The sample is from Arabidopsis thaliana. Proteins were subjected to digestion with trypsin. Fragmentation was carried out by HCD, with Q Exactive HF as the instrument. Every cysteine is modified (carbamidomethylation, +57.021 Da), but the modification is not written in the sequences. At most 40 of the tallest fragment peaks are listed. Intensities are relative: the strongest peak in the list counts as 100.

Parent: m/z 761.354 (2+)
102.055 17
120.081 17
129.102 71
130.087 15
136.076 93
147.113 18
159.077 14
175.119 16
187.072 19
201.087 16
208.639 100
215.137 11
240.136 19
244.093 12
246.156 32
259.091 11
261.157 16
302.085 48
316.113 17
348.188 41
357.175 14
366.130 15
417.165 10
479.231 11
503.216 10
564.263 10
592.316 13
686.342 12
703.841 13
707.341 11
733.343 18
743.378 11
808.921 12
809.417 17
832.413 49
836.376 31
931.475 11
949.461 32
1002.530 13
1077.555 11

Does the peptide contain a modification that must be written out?
No modification to report.

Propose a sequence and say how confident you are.
DAEEKLEDLMSNK
Match confidence: very likely
Other contenders: nothing close

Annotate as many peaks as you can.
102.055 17 E immonium
120.081 17 n/a
129.102 71 y1-H2O
130.087 15 y1-NH3
136.076 93 n/a
147.113 18 y1
159.077 14 a2
175.119 16 n/a
187.072 19 b2
201.087 16 n/a
208.639 100 n/a
215.137 11 n/a
240.136 19 n/a
244.093 12 n/a
246.156 32 n/a
259.091 11 n/a
261.157 16 y2
302.085 48 n/a
316.113 17 b3
348.188 41 y3
357.175 14 n/a
366.130 15 n/a
417.165 10 n/a
479.231 11 y4
503.216 10 n/a
564.263 10 n/a
592.316 13 y5
686.342 12 b6
703.841 13 y12 2+
707.341 11 y6
733.343 18 n/a
743.378 11 n/a
808.921 12 n/a
809.417 17 n/a
832.413 49 n/a
836.376 31 y7
931.475 11 n/a
949.461 32 y8
1002.530 13 n/a
1077.555 11 y9